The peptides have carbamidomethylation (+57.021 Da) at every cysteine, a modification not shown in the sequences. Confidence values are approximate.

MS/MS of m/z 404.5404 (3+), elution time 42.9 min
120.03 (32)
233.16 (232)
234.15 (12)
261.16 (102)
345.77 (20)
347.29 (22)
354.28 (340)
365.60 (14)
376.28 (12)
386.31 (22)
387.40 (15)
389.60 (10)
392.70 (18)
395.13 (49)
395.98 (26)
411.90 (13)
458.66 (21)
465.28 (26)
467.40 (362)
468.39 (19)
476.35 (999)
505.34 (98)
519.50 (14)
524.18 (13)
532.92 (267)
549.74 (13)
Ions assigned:
465.28	y4
354.28	y6^2 +NK
476.35	y8^2 +ED
532.92	y9^2 +I
261.16	b2 +FI
505.34	b4 +ED
467.40	y8-18^2
233.16	a2 or y4^2
Call: FIEDNKNGFK
Certainty: secure
Close rivals: none
Chemical formula: C55H82N14O17
Theoretical neutral mass: 1210.5982 Da
Precursor mass error: +0.9 ppm
Bonds covered: 4 of 9
Protein's organism: Staphylococcus aureus
Measured neutral mass: 1210.599 Da
Stretches of unproven order: E3-D4, N5-K6, N7-K10

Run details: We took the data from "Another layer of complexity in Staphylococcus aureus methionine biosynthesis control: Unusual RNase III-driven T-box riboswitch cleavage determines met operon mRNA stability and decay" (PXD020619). Sample: Staphylococcus aureus subsp. aureus str. Newman. The proteins were cleaved with trypsin. Frag. method: CID. Fragment m/z values are accurate only to about 0.5.